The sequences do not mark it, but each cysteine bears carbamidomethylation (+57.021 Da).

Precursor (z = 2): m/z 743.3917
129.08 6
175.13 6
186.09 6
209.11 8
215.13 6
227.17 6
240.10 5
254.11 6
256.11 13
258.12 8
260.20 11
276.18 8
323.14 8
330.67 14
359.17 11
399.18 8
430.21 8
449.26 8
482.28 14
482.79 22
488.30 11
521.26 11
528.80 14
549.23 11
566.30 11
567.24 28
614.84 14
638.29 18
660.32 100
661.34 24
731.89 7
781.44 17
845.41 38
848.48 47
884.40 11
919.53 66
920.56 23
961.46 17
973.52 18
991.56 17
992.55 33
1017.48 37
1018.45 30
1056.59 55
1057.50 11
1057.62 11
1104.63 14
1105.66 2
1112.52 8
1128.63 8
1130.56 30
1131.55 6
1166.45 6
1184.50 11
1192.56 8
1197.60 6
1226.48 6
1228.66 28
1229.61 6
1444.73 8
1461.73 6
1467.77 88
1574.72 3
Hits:
- EQTAHAFVNVLTR (near certain, 99%)
Mods: none
Monoisotopic mass: 1484.7736 Da
Share of listed intensity explained: 32%
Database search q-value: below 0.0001
Precursor neutral mass: 1484.769 Da
Stretches of unproven order: E1-Q2, F7-V8, V10-L11
Annotated peaks: 175.13 = y1 | 240.10 = b2-H2O | 258.12 = b2 | 276.18 = y2 | 359.17 = b3 | 430.21 = b4 | 488.30 = y4 | 528.80 = y9^2 | 549.23 = b5-H2O | 567.24 = b5 | 614.84 = y11^2 | 638.29 = b6 | 848.48 = y7 | 884.40 = b8 | 919.53 = y8 | 1056.59 = y9 | 1192.56 = b11-H2O | 1228.66 = y11

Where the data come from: Protein cleavage by trypsin.